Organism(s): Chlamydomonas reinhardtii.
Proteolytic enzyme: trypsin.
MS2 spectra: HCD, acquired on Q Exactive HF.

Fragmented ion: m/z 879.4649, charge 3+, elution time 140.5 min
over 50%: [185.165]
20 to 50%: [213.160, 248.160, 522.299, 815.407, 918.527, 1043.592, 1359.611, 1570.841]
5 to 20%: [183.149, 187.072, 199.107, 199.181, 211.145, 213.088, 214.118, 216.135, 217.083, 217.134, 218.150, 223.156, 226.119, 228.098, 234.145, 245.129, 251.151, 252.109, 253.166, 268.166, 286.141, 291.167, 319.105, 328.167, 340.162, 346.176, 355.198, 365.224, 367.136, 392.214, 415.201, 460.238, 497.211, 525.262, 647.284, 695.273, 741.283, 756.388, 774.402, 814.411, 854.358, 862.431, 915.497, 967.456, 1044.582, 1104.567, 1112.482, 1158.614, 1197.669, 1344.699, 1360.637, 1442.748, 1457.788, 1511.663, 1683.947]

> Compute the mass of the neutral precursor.
Neutral mass: 2635.373 Da; formula: (m/z − 1.00728) × 3.

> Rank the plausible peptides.
LVTDGTDNHLILWDLRPEGVTGSK
Probability: 99%

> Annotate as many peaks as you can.
185.165 = a2 | 213.160 = b2 | 216.135 = y2-18 | 234.145 = y2 | 286.141 = int. EGV | 291.167 = y3 | 367.136 = int. DNH | 392.214 = y4 | 415.201 = int. LWD | 522.299 = y10(2+) | 756.388 = y8-18 | 774.402 = y8 | 1043.592 = y10 | 1104.567 = y20(2+) | 1158.614 = y11 | 1344.699 = y12 | 1457.788 = y13 | 1570.841 = y14 | 1683.947 = y15